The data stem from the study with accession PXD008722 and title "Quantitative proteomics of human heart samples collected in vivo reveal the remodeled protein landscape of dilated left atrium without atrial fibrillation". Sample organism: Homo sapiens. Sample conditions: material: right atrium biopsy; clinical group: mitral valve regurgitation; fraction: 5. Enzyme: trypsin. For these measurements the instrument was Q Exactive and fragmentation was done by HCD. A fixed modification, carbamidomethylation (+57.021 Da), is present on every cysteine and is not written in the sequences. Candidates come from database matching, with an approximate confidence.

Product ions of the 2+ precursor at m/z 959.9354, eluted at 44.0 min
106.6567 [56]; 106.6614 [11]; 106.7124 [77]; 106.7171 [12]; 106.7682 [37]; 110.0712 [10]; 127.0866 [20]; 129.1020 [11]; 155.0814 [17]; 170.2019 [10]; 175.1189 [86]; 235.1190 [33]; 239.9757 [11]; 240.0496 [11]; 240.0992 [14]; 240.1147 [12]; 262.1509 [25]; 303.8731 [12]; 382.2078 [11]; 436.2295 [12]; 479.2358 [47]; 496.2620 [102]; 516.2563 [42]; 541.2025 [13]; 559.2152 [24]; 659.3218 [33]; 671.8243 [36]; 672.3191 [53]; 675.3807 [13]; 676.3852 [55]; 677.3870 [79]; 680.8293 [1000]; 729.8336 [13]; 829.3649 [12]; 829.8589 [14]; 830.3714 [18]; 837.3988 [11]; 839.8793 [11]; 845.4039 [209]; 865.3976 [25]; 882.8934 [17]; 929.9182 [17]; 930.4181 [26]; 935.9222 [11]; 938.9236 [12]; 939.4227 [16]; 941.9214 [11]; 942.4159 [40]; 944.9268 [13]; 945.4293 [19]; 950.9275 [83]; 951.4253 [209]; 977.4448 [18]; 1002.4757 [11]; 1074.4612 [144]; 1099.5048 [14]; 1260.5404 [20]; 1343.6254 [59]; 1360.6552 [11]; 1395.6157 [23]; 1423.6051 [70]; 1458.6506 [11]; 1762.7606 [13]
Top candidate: GPSW(ox)DPFRDWYPHSR 70% / none of these 30%
Precursor neutral mass: 1917.856 Da
What each peak is: 175.1189 [y1]; 262.1509 [y2]; 496.2620 [y4]; 659.3218 [y5]; 845.4039 [y6]; 1360.6552 [y10]; 680.8293 [y10++]; 882.8934 [y13++]; 155.0814 [b2]; 559.2152 [b5]; 1074.4612 [b9]; 1260.5404 [b10]; 1423.6051 [b11]; 829.3649 [b13++]; 479.2358 [y4-NH3]; 1099.5048 [y8-NH3]; 1343.6254 [y10-NH3]; 671.8243 [y10-H2O++]; 672.3191 [y10-NH3++]; 1458.6506 [y11-NH3]; 729.8336 [y11-NH3++]; 830.3714 [y12-H2O++]; 541.2025 [b5-H2O]; 942.4159 [b8-NH3]; 127.0866 [a2]; 1395.6157 [a11]; 950.9275 [p-H2O++]; 951.4253 [p-NH3++]; 235.1190 [internal-PH]; 516.2563 [internal-DPFR]; 865.3976 [internal-PFRDWY]; 110.0712 [H immonium]